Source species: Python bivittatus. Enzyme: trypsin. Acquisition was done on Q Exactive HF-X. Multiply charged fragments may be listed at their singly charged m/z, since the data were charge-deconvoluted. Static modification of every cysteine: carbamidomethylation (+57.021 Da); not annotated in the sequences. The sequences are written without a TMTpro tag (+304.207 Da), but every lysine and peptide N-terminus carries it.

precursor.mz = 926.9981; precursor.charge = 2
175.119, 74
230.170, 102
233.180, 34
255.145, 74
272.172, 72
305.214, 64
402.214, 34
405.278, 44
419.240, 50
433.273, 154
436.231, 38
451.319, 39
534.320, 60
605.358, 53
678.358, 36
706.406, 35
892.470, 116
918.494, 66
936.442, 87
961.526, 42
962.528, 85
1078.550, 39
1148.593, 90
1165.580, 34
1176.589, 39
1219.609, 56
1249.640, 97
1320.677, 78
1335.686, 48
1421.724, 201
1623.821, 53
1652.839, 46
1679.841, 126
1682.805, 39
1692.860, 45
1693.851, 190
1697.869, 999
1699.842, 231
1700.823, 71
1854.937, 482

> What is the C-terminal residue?
That is arginine (R).

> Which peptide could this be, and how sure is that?
QTATGEWSAVVFPR
Reliability: firm

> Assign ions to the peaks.
y1 at 175.119, y2-NH3 at 255.145, y2 at 272.172, cleaved tag at 305.214, y3-NH3 at 402.214, a1 at 405.278, y3 at 419.240, b1 at 433.273, b2 at 534.320, b3 at 605.358, b4 at 706.406, b6 at 892.470, y8 at 961.526, b7 at 1078.550, b8 at 1165.580, b10 at 1335.686

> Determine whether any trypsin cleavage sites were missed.
There are none.